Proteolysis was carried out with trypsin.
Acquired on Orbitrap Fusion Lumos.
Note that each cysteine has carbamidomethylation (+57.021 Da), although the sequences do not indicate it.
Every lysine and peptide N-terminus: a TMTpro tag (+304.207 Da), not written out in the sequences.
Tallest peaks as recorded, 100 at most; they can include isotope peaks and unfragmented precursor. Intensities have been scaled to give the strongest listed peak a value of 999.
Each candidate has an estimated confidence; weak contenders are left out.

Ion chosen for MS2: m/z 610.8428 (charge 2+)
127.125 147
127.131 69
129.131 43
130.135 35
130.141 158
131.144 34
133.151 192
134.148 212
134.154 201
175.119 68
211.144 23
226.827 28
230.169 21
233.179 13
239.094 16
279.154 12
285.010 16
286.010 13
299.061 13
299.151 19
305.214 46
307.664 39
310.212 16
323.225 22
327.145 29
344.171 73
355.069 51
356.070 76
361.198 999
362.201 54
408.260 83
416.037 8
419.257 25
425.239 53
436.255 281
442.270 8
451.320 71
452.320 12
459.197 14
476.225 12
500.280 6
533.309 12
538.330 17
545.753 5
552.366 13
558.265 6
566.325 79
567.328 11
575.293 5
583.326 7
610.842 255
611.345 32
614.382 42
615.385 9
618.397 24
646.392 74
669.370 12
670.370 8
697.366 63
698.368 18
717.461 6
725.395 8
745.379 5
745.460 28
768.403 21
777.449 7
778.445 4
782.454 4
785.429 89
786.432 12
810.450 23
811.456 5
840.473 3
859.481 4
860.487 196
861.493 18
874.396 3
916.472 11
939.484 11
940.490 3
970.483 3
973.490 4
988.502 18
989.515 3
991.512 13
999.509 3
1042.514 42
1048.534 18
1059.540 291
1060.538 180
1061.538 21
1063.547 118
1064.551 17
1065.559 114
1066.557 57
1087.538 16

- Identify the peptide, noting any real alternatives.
  1. MPIVDWR, high

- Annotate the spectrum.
  127.13 (reporter ion), 127.13 (reporter ion), 129.13 (reporter ion), 130.14 (reporter ion), 130.14 (reporter ion), 131.14 (reporter ion), 133.15 (reporter ion), 134.15 (reporter ion), 134.15 (reporter ion), 175.12 (y_1), 211.14 (internal PI), 305.21 (whole tag), 310.21 (internal PIV), 344.17 (y_2-NH3), 361.20 (y_2), 362.20 (y_2 isotope), 408.26 (a_1), 425.24 (internal PIVD), 436.26 (b_1), 459.20 (y_3-NH3), 476.23 (y_3), 533.31 (b_2), 558.27 (y_4-NH3), 575.29 (y_4), 610.84 (p²⁺), 611.35 (p²⁺ isotope), 618.40 (a_3), 646.39 (b_3), 717.46 (a_4), 745.46 (b_4), 768.40 (y_6-NH3), 785.43 (y_6), 786.43 (y_6 isotope), 860.49 (b_5), 861.49 (b_5 isotope)

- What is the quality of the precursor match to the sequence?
  The m/z calculates to 610.8427, so the error is +0.2 ppm.

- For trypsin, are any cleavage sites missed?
  None were missed.